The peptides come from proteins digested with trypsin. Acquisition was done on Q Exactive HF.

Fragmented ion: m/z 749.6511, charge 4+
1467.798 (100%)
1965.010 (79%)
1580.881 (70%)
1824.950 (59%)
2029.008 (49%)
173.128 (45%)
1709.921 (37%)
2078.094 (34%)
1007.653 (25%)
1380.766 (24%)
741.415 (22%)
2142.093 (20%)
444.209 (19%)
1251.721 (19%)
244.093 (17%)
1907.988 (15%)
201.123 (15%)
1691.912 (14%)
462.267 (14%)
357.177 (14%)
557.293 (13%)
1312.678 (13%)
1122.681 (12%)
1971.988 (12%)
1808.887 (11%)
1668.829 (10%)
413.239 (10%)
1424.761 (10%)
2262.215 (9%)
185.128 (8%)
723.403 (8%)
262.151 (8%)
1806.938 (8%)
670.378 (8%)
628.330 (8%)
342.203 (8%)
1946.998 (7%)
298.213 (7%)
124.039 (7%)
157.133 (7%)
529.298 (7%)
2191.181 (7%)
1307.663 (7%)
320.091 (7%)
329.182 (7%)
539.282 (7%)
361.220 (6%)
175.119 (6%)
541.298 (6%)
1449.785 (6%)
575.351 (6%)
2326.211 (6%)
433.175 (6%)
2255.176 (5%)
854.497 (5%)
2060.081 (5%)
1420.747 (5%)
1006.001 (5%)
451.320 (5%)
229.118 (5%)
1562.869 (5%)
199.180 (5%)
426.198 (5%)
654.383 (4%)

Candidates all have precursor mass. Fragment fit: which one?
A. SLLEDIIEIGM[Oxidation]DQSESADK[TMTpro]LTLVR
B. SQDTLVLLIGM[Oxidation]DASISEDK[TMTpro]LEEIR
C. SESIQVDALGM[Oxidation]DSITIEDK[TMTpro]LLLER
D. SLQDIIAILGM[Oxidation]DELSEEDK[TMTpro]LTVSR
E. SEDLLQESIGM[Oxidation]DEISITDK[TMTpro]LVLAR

Option D, SLQDIIAILGM[Oxidation]DELSEEDK[TMTpro]LTVSR.

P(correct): 99%
Ion assignments:
175.12 y1
262.15 y2
361.22 y3
462.27 y4
575.35 y5
1007.65 y6
1122.68 y7
1251.72 y8
1380.77 y9
1467.80 y10
1580.88 y11
1709.92 y12
1824.95 y13
1971.99 y14
2029.01 y15
2142.09 y16
2255.18 y17
2326.21 y18
201.12 b2
329.18 b3
444.21 b4
557.29 b5
670.38 b6
741.42 b7
854.50 b8
1449.79 y10-18
1562.87 y11-18
1691.91 y12-18
1806.94 y13-18
1907.99 y14-64
1965.01 y15-64
1006.00 y15-18^2
2078.09 y16-64
2191.18 y17-64
2262.22 y18-64
426.20 b4-18
539.28 b5-18
723.40 b7-18
173.13 a2
529.30 a5
157.13 internal IA-28
185.13 internal IA
229.12 internal DI
244.09 internal QD
298.21 internal IIA
320.09 internal GM[Oxidation]D
342.20 internal DII
357.18 internal LQD
413.24 internal DIIA
433.18 internal LGM[Oxidation]D